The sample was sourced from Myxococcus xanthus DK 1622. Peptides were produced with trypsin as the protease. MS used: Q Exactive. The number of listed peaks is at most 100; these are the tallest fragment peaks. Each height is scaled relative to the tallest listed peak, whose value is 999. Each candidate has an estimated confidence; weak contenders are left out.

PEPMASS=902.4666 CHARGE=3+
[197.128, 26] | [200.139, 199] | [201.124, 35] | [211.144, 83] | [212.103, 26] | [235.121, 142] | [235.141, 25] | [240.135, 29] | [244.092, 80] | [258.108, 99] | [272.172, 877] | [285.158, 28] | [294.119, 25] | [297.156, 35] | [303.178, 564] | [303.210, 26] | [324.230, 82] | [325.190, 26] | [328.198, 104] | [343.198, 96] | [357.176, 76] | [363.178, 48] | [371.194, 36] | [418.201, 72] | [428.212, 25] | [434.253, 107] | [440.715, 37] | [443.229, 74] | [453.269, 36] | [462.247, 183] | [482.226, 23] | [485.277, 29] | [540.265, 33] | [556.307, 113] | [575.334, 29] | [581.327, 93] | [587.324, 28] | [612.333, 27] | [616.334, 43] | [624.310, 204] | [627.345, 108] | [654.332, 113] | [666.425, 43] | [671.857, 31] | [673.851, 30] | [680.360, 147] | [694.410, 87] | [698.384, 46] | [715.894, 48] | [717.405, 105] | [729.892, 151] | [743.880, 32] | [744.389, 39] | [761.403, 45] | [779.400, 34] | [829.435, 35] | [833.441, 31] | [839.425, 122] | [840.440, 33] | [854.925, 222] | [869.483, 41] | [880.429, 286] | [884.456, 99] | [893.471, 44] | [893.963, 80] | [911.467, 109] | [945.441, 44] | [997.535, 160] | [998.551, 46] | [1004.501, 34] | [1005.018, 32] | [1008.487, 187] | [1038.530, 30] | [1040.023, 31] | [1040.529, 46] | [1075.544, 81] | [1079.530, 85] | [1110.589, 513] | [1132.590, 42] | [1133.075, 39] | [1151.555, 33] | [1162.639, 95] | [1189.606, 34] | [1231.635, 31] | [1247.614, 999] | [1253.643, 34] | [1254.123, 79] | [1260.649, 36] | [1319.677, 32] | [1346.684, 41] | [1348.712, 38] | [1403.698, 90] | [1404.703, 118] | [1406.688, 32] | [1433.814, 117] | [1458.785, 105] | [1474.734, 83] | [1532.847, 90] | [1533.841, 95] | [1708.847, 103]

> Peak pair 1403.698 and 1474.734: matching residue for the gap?
Gap of 71.036 observed, consistent with residue mass 71.037 for alanine (A).

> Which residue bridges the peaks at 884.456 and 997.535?
That is a gap of 113.079, so it matches leucine or isoleucine (L/I) (residue mass 113.084).

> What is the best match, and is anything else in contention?
AKQDLAAWLPHAGVPAAGAPEHVDQR (0.99)

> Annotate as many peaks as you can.
197.128: VP internal
200.139: b2
211.144: LP internal
235.121: PH internal
240.135: PAA internal
244.092: QD internal
297.156: PAAG internal
303.178: y2
328.198: b3
357.176: QDL internal
363.178: PHAG internal
371.194: DLAA internal
418.201: y3
428.212: QDLA internal
440.715: y7^2+
443.229: b4
462.247: PHAGV internal
540.265: y10^2+
556.307: b5
616.334: b11^2+
624.310: y12^2+
627.345: b6
654.332: y5
671.857: b13-NH3^2+
673.851: y13^2+
680.360: b13^2+
698.384: b7
729.892: b14^2+
840.440: b17-H2O^2+
854.925: y17^2+
880.429: y7
884.456: b8
911.467: y18^2+
997.535: b9
1004.501: y19^2+
1008.487: y9
1040.023: y20^2+
1040.529: y20^2+ M+1
1075.544: y21^2+
1079.530: y10
1189.606: y23^2+
1231.635: b11
1247.614: y12
1253.643: y24^2+
1346.684: y13
1403.698: y14
1404.703: y14 M+1
1458.785: b14
1474.734: y15
1708.847: y17